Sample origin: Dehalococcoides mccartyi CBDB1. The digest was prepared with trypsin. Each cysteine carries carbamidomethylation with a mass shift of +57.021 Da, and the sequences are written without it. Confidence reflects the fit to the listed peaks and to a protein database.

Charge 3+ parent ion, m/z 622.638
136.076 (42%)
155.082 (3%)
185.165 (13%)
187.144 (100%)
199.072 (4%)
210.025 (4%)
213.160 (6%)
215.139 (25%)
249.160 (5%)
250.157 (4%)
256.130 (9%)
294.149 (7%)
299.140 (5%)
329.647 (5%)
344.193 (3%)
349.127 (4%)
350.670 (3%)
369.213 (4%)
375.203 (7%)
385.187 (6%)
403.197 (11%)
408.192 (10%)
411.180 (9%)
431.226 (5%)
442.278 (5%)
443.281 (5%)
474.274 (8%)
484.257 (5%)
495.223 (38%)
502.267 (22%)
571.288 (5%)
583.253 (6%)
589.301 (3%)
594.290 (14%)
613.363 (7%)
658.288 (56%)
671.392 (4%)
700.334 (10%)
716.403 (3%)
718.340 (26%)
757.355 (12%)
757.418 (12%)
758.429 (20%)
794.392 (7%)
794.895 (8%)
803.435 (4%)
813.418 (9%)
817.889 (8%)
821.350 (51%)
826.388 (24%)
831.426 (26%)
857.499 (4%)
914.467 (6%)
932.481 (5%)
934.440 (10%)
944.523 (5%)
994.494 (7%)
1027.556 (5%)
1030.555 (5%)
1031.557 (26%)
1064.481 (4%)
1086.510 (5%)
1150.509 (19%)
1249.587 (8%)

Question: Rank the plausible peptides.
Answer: TLPGTFVSELYYSNM[Oxidation]K (firm)

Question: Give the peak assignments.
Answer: 294.149: y2+, 408.192: y3+, 495.223: y4+, 658.288: y5+, 329.647: y5++, 821.350: y6+, 411.180: y6++, 934.440: y7+, 1150.509: y9+, 1249.587: y10+, 826.388: y14++, 215.139: b2+, 369.213: b4+, 716.403: b7+, 803.435: b8+, 932.481: b9+, 344.193: y3-CH4SO+, 431.226: y4-CH4SO+, 594.290: y5-CH4SO+, 757.355: y6-CH4SO+, 1086.510: y9-CH4SO+, 794.392: y14-CH4SO++, 914.467: b9-H2O+, 1027.556: b10-H2O+, 187.144: a2+, 155.082: PG internal, 256.130: PGT internal, 403.197: PGTF internal, 502.267: PGTFV internal, 589.301: PGTFVS internal, 136.076: immonium Y, 794.895: y14-CH4SO++ isotope

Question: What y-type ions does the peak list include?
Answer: y2, y3, y4, y5, y6, y7, y9, y10 and y14.

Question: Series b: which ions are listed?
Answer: b2, b4, b7, b8 and b9.

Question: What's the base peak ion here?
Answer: m/z 187.144 is labelled a2+, which refers to the first 2 residues (TL), charge 1+, minus CO.